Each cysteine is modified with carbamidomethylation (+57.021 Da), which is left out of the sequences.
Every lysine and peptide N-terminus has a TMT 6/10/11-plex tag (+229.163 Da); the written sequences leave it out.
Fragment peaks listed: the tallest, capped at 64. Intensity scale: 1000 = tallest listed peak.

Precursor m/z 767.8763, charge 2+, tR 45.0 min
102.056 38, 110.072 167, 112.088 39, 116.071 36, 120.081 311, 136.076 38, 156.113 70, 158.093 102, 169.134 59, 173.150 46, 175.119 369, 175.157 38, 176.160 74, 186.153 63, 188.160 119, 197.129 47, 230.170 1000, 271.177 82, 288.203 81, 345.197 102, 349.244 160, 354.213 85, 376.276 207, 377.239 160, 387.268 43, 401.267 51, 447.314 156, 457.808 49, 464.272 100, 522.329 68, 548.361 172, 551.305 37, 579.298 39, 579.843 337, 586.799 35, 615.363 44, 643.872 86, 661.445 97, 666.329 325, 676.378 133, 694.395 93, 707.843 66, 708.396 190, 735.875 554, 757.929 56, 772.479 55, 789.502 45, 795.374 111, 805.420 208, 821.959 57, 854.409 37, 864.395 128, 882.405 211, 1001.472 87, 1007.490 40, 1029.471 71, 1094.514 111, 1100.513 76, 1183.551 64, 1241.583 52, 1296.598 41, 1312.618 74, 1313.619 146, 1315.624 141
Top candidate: FSSDESFAM(+15.99)IR
Conf.: confident, 99%
Modified residues: oxidation on M9
Elemental formula: C64[13C]4H104N15[15N]O22S
Calculated mass: 1533.7336 Da
Precursor mass error: +2.9 ppm
Cleavages seen: 10 of 10
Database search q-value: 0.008
Neutral mass: 1533.738 Da
Specificity: one end was not made by the enzyme
Matched peaks: 102.06: imm E; 112.09: imm R-17; 120.08: imm F; 158.09: y1-17; 175.12: y1; 230.17: intact tag; 271.18: y2-17; 288.20: y2; 349.24: a1; 377.24: b1; 464.27: b2; 551.31: b3; 666.33: b4; 676.38: y6-64; 735.88: precursor-64^2+; 795.37: b5; 805.42: y7-64; 854.41: a6; 864.40: b6-18; 882.41: b6; 1001.47: a7; 1029.47: b7; 1094.51: y10-64; 1100.51: b8; 1183.55: b9-64

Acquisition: The sample originates from Mus musculus. The sample: strain: C57BL/6 background; material: tibialis anterior muscle; health: mixed: healthy and Duchenne muscular dystrophy models; time: 16 weeks of age; multiplexed genotypes: wild type, mdx, mdx52 (3 mice each); fraction: IEF fraction 35. Digestion protease: trypsin. Spectra from Q Exactive, fragmentation method HCD.